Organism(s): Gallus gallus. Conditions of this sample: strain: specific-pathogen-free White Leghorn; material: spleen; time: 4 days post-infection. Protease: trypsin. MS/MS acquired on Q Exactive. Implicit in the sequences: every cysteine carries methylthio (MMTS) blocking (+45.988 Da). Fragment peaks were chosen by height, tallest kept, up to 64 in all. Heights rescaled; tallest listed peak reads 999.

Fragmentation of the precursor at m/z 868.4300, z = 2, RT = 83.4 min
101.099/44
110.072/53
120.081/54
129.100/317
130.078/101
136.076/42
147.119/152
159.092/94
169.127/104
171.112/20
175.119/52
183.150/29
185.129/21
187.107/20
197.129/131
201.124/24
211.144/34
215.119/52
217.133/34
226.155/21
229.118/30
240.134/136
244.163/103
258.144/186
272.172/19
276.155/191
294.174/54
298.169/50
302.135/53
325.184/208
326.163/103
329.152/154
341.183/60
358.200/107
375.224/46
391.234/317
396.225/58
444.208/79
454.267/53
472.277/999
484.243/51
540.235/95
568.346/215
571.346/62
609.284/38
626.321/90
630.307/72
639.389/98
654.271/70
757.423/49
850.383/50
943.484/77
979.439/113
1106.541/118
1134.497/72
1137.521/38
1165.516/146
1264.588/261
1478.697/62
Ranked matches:
1. KEADSVYGEWVPVEK (99%)
Elemental formula: C79H118N18O26; Calculated mass: 1734.8465 Da; Mass error: -0.6 ppm; Source protein: SON DNA and RNA binding protein (SON, A0A8V0YE42); Location: 2225-2239; Residues whose order the peaks leave open: K1-E2, A3-D4, S5-V6, E14-K15
Labelled peaks:
101.099/44 [unassigned]
110.072/53 [unassigned]
120.081/54 [unassigned]
129.100/317 [y1-H2O]
130.078/101 [unassigned]
136.076/42 [Y immonium]
147.119/152 [unassigned]
159.092/94 [W immonium]
169.127/104 [unassigned]
171.112/20 [unassigned]
175.119/52 [unassigned]
183.150/29 [unassigned]
185.129/21 [unassigned]
187.107/20 [SV internal]
197.129/131 [VP internal]
201.124/24 [VE-CO internal]
211.144/34 [unassigned]
215.119/52 [unassigned]
217.133/34 [unassigned]
226.155/21 [unassigned]
229.118/30 [VE internal]
240.134/136 [b2-H2O]
244.163/103 [unassigned]
258.144/186 [b2]
272.172/19 [unassigned]
276.155/191 [y2]
294.174/54 [unassigned]
298.169/50 [unassigned]
302.135/53 [DSV internal]
325.184/208 [unassigned]
326.163/103 [unassigned]
329.152/154 [unassigned]
341.183/60 [unassigned]
358.200/107 [y3-NH3]
375.224/46 [y3]
391.234/317 [unassigned]
396.225/58 [unassigned]
444.208/79 [b4]
454.267/53 [y4-H2O]
472.277/999 [y4]
484.243/51 [unassigned]
540.235/95 [unassigned]
568.346/215 [unassigned]
571.346/62 [y5]
609.284/38 [unassigned]
626.321/90 [unassigned]
630.307/72 [b6]
639.389/98 [unassigned]
654.271/70 [unassigned]
757.423/49 [y6]
850.383/50 [b8]
943.484/77 [y8]
979.439/113 [b9]
1106.541/118 [y9]
1134.497/72 [unassigned]
1137.521/38 [a10]
1165.516/146 [b10]
1264.588/261 [b11]
1478.697/62 [y13]